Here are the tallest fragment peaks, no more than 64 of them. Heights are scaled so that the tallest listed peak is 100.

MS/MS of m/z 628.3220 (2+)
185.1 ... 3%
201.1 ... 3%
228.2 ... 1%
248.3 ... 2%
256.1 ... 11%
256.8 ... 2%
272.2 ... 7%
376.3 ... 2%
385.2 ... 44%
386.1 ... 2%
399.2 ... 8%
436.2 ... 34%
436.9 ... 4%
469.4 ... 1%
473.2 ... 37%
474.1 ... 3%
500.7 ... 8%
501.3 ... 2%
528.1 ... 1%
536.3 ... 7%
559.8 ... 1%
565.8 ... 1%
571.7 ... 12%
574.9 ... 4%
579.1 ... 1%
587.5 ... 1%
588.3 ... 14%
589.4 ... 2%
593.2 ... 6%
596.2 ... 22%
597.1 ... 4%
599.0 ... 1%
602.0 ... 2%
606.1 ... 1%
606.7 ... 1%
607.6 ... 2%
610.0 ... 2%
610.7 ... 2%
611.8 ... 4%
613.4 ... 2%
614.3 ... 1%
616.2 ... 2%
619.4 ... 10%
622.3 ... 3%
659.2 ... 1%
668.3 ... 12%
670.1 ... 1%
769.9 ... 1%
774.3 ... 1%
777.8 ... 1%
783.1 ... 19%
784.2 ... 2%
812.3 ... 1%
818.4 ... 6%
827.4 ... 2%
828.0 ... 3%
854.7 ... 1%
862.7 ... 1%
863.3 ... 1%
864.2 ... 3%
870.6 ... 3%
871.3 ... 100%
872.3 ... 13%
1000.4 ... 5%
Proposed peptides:
#1 (ac)-AAAEPDADPK(tmt) 99%
Modifications: acetylation on the N-terminus and a TMT 6/10/11-plex tag on K10
Chemical formula: C51[13C]4H87N12[15N]O20
Calculated mass: 1254.6295 Da
Precursor mass error: -0.0 ppm
Share of listed intensity explained: 73%
Bond coverage: 6 of 9
Source protein: General transcription factor 3C polypeptide 5 (Gtf3c5, Q8R2T8)
Location: 2-11
Taxon: Mus musculus
Residues whose order the peaks leave open: P5-A7, P9-K10
Labelled peaks: 185.1 [b2] | 256.1 [b3] | 385.2 [b4] | 386.1 [b4 iso1] | 436.2 [y6^2+] | 473.2 [y2] | 474.1 [y2 iso1] | 500.7 [y7^2+] | 536.3 [y8^2+] | 571.7 [y9^2+] | 588.3 [y3] | 589.4 [y3 iso1] | 619.4 [precursor-H2O^2+] | 668.3 [b7] | 783.1 [b8] | 784.2 [b8 iso1] | 871.3 [y6] | 872.3 [y6 iso1] | 1000.4 [y7]

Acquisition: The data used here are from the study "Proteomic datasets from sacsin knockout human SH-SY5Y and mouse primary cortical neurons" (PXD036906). This sample is of Mus musculus origin. Proteins were subjected to digestion with trypsin. Frag. method: CID. Fragment m/z values are accurate only to about 0.5.